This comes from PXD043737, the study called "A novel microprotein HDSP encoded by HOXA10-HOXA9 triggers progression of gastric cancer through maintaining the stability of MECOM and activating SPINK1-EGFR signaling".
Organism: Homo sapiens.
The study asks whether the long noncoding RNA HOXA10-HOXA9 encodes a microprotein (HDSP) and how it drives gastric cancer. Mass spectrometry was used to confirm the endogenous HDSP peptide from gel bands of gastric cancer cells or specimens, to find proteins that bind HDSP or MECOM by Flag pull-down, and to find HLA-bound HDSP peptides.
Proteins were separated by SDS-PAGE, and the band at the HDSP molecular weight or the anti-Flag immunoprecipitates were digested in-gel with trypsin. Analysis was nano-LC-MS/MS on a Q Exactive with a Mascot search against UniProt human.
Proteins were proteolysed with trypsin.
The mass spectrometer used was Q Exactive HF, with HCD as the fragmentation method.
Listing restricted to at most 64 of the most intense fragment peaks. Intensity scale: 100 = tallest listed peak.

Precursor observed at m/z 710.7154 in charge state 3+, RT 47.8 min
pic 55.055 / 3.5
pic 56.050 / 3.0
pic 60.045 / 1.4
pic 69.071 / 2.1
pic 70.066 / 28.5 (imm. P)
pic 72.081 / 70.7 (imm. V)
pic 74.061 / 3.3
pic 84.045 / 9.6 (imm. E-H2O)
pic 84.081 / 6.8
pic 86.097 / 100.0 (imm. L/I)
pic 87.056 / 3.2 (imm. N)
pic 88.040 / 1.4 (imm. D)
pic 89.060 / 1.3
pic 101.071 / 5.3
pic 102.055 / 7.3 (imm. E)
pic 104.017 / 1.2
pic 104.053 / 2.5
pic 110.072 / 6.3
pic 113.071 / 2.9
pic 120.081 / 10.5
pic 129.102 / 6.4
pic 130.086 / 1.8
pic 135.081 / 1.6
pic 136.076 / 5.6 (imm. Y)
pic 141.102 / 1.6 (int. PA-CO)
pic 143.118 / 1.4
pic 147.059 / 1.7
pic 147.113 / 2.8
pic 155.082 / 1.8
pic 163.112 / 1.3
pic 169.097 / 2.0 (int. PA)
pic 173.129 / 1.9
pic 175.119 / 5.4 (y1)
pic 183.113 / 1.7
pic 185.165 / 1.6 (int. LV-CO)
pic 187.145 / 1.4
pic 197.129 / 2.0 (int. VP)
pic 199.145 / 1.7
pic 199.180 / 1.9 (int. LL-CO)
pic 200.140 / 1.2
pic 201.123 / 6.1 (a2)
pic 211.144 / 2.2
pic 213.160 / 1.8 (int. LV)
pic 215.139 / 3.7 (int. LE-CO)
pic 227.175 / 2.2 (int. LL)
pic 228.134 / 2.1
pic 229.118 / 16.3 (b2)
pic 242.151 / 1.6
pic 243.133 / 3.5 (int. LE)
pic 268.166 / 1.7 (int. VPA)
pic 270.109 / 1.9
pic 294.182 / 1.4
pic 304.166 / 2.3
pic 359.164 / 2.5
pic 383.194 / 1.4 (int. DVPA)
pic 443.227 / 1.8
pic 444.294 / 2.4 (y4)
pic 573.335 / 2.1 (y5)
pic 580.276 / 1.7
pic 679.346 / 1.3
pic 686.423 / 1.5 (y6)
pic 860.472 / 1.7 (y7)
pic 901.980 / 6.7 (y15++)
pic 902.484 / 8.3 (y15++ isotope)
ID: IDVPANRYDLLC(pam)LEGLVR
Chance of being right: 0.90
Calculated mass: 2129.1303 Da
Precursor mass error: -2.8 ppm
Intensity explained: 76%
Backbone bonds with an ion: 7 of 17
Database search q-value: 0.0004
From protein: Phenylalanine--tRNA ligase beta subunit (FARSB, Q9NSD9)
Precursor neutral mass: 2129.124 Da
Residues the ladder does not order: I1-D2, P4-L11, G15-V17